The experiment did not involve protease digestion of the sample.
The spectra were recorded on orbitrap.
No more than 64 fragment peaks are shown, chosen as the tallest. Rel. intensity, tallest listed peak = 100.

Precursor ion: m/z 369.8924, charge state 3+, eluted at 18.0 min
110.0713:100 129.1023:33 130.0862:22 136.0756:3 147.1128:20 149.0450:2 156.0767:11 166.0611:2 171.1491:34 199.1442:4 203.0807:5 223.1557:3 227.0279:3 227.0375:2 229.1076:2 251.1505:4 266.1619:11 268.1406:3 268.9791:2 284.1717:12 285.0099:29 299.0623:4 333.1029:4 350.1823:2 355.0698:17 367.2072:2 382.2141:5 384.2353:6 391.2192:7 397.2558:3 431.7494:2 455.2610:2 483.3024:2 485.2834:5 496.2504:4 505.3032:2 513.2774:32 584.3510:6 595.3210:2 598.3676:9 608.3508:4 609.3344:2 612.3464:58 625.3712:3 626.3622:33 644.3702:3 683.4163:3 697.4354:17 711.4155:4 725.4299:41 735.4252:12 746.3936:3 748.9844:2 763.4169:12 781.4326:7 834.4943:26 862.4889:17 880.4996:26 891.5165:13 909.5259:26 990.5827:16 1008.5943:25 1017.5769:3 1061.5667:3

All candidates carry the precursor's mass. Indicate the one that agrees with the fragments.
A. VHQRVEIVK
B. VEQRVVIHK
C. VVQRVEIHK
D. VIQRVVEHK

Answer: C

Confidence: confident
Fragment matches: [(110.07, "imm. H"), (171.15, "a2"), (129.10, "y1-H2O"), (513.28, "int QRVE"), (909.53, "y7"), (1008.59, "y8"), (130.09, "y1-NH3"), (147.11, "y1"), (990.58, "y8-H2O"), (891.52, "y7-H2O"), (284.17, "y2"), (266.16, "y2-H2O"), (384.24, "int VQR"), (711.42, "b6"), (199.14, "b2"), (683.42, "a6"), (397.26, "y3"), (625.37, "y5"), (483.30, "b4")]